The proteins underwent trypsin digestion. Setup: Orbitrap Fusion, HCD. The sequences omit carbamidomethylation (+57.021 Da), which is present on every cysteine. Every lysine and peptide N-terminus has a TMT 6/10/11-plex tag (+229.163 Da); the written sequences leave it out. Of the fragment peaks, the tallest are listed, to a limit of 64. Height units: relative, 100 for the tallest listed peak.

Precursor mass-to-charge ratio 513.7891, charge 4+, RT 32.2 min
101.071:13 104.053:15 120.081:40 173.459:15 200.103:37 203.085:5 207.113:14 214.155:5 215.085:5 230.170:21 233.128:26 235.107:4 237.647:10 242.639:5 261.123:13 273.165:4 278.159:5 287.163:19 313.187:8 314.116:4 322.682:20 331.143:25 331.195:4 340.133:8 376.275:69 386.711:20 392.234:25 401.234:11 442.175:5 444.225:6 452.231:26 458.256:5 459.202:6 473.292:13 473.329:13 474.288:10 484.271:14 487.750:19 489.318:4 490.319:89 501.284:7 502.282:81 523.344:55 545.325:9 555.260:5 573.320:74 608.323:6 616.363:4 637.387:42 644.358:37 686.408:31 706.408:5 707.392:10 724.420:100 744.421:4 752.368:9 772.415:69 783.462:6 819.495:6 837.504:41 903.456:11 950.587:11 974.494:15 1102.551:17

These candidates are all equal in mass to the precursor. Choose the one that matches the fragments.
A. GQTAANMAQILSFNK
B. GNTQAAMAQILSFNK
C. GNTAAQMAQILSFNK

Answer: C, GNTAAQMAQILSFNK.

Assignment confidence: confident
Assignments:
| m/z | ion |
|---|---|
| 101.071 | imm Q |
| 104.053 | imm M |
| 120.081 | imm F |
| 200.103 | int AQ |
| 203.085 | int MA |
| 207.113 | int SF-CO |
| 230.170 | whole tag |
| 235.107 | int SF |
| 313.187 | int AQI |
| 331.143 | int AQM |
| 376.275 | y1 |
| 401.234 | b2 |
| 444.225 | int MAQI |
| 459.202 | int QMAQ |
| 473.292 | y2-NH3 |
| 474.288 | a3 |
| 484.271 | b3-H2O |
| 490.319 | y2 |
| 502.282 | b3 |
| 545.325 | a4 |
| 573.320 | b4 |
| 616.363 | a5 |
| 637.387 | y3 |
| 644.358 | b5 |
| 706.408 | y4-H2O |
| 707.392 | y4-NH3 |
| 724.420 | y4 |
| 744.421 | a6 |
| 772.415 | b6 |
| 819.495 | y5-H2O |
| 837.504 | y5 |
| 903.456 | b7 |
| 950.587 | y6 |
| 974.494 | b8 |
| 1102.551 | b9 |